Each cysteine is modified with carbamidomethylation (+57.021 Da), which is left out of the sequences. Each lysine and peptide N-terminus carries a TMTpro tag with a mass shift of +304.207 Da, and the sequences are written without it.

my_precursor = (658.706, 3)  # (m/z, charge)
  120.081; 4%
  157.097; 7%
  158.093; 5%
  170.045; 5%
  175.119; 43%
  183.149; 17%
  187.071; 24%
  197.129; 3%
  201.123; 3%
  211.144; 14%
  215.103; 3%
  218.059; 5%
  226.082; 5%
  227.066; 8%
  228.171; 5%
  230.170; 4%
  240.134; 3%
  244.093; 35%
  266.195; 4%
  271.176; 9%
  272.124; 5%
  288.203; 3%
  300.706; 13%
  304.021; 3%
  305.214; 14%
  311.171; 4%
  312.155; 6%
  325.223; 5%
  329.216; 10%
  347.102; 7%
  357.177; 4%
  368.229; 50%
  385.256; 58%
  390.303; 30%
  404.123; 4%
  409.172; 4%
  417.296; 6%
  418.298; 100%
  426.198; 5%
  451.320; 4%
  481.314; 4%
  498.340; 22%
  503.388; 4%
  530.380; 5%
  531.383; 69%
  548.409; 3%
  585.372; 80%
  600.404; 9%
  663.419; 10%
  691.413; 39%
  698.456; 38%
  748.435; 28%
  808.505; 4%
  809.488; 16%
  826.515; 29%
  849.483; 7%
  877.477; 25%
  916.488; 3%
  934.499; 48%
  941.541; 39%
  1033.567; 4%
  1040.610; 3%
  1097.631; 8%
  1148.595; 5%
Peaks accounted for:
- y1, 175.119
- y2, 288.203
- y3, 385.256
- y4, 498.340
- y5, 585.372
- y6, 698.456
- y7, 826.515
- y8, 941.541
- y9, 1040.610
- y10, 1097.631
- b1, 418.298
- b2, 531.383
- b3, 691.413
- b4, 748.435
- b5, 877.477
- b6, 934.499
- b7, 1033.567
- b8, 1148.595
- y1-NH3, 158.093
- y2-NH3, 271.176
- y3-NH3, 368.229
- y4-NH3, 481.314
- y7-H2O, 808.505
- y7-NH3, 809.488
- b6-H2O, 916.488
- a1, 390.303
- a2, 503.388
- a3, 663.419
- a5, 849.483
- internal GV, 157.097
- internal LP-CO, 183.149
- internal GE, 187.071
- internal LS, 201.123
- internal LP, 211.144
- internal VD, 215.103
- internal CG, 218.059
- internal DQ, 244.093
- internal GVD, 272.124
- internal CGE, 347.102
- internal DQL, 357.177
- internal CGEG, 404.123
- intact tag, 305.214
Peptide: ILCGEGVDQLSLPLR
Certainty: 0.99
Modifications: only the fixed ones; Calculated monoisotopic mass: 1973.0940 Da; Explained intensity: 89%; Protein: 2-aminomuconic semialdehyde dehydrogenase (Aldh8a1, D3ZXY4); Protein positions: 352-366; Taxon: Rattus norvegicus; Neutral mass: 1973.096 Da; Order taken from the database: none

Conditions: The sample is from Rattus norvegicus. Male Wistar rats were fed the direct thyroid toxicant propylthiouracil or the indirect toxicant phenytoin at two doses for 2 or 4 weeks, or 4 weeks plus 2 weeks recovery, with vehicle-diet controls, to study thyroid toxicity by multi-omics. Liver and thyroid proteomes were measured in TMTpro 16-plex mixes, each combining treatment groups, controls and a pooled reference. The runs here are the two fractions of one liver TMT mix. The sample: strain: Wistar (RjHan:WI), male; material: liver; fraction: 1. Digestion: trypsin. Tandem mass spectra were obtained on Q Exactive HF by means of HCD fragmentation.